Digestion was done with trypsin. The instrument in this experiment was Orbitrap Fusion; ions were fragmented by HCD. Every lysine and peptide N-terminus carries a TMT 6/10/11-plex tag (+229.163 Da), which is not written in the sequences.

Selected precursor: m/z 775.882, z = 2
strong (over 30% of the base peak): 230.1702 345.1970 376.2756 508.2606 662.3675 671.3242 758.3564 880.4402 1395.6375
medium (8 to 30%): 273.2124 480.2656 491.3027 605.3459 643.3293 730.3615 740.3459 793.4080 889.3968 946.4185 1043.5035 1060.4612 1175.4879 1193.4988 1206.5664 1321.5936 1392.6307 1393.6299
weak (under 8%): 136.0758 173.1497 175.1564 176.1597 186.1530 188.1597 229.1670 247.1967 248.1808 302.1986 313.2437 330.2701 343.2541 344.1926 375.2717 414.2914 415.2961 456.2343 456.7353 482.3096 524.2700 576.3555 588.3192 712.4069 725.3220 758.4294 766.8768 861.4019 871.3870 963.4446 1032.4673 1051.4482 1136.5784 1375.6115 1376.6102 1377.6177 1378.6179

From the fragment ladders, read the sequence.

Neutral mass 1549.749 Da (precursor m/z 775.882, 2+).

y-ion series, C-terminus onward, starting at 19.018 (water plus a proton):
y1 376.2756: +357.2578 = K(+229.16)
y2 491.3027: +115.0271 = D
y3 605.3459: +114.0432 = N
y4 662.3675: +57.0216 = G
y5 793.4080: +131.0405 = M
y6 880.4402: +87.0322 = S
y7 1043.5035: +163.0633 = Y
y8 1206.5664: +163.0629 = Y
From the last y ion to the intact peptide (MH+): 344.19 = D with the terminal +229.16

b series | from N-terminus | start H+ (1.007):
b1 345.1970: +344.1897 = D with the terminal +229.16
b2 508.2606: +163.0636 = Y
b3 671.3242: +163.0636 = Y
b4 758.3564: +87.0322 = S
b5 889.3968: +131.0404 = M
b6 946.4185: +57.0217 = G
b7 1060.4612: +114.0427 = N
b8 1175.4879: +115.0267 = D
Last b -> MH+ - H2O (whole peptide): 357.26 = K(+229.16)

The match is DYYSMGNDK (calculated mass 1549.749 Da).

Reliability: 99%
What each peak is:
imm(Y) 136.0758
tag ion 230.1702
b1 345.1970
y1 376.2756
a2 480.2656
y2 491.3027
b2 508.2606
y3-NH3 588.3192
y3 605.3459
a3 643.3293
y4 662.3675
b3 671.3242
a4 730.3615
b4-H2O 740.3459
b4 758.3564
p-H2O 2+ 766.8768
y5 793.4080
a5 861.4019
b5-H2O 871.3870
y6 880.4402
b5 889.3968
b6 946.4185
a7 1032.4673
y7 1043.5035
b7 1060.4612
b8 1175.4879
y8 1206.5664